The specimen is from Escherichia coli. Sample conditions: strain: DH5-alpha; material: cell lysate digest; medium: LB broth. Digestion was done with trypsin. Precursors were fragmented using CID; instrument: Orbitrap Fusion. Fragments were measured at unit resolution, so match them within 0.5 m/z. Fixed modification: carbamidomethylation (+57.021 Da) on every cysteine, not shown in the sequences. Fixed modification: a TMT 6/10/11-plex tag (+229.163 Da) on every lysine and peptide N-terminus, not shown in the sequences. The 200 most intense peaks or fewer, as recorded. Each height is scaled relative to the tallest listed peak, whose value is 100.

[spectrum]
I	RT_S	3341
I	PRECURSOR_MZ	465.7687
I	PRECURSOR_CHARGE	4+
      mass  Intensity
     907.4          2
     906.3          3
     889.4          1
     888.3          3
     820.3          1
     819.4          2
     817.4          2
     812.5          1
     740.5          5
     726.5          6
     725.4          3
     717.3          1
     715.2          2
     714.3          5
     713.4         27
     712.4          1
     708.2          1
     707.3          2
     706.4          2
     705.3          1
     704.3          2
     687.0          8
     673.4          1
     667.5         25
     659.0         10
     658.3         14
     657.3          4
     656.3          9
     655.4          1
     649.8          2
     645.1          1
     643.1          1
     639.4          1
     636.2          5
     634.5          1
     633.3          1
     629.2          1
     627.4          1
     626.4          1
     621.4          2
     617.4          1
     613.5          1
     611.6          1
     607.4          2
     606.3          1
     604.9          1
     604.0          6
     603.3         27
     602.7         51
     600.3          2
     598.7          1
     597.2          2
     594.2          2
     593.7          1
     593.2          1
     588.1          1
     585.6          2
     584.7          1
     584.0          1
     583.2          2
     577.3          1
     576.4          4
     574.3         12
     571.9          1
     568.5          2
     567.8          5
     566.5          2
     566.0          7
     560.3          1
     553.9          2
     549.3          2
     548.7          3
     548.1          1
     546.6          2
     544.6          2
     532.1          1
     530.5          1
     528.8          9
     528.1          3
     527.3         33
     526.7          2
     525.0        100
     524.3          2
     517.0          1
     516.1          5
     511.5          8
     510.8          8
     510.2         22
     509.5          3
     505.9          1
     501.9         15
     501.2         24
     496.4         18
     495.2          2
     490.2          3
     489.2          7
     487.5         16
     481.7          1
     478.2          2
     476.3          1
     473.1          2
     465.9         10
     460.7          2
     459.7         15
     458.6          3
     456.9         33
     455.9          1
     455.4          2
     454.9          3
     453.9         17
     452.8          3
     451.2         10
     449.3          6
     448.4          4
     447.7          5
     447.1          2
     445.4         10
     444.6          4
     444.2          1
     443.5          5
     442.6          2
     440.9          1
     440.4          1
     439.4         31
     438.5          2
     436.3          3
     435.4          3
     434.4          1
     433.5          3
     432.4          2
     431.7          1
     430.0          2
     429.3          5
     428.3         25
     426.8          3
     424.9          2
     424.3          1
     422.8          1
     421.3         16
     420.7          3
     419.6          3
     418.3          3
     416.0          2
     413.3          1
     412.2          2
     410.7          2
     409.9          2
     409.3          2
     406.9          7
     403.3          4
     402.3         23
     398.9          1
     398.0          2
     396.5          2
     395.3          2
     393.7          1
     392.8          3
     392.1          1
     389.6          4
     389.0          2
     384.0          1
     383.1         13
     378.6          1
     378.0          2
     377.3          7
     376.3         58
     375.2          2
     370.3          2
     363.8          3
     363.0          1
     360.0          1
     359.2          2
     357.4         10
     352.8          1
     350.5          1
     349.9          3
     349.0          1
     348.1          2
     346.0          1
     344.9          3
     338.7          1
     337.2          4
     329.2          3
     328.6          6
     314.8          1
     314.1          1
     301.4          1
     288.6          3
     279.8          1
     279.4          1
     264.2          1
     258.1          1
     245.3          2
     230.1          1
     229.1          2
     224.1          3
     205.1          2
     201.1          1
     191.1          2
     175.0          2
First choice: VVVEGVGNLMHHIAR (99%)
Modifications: only the fixed ones | Mass error: +2.9 ppm | Intensity explained: 37% | Bond coverage: 7 of 14 | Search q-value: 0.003 | Source protein: GTP pyrophosphokinase (relA, P0AG22) | Location: 597-611 | Stretches of unproven order: G7-N8, L9-R15
Fragment ions:
329.2  b1
357.4  b5^2
402.3  y11^3
428.3  b2
429.3  b2 iso1
439.4  y7^2
445.4  y12^3
496.4  y8^2 or y4
525.0  y9^2
527.3  b3
574.3  y10^2
602.7  y11^2
656.3  b4
657.3  b4 iso1
658.3  y12-H2O^2
667.5  y12^2
713.4  b5
714.3  b5 iso1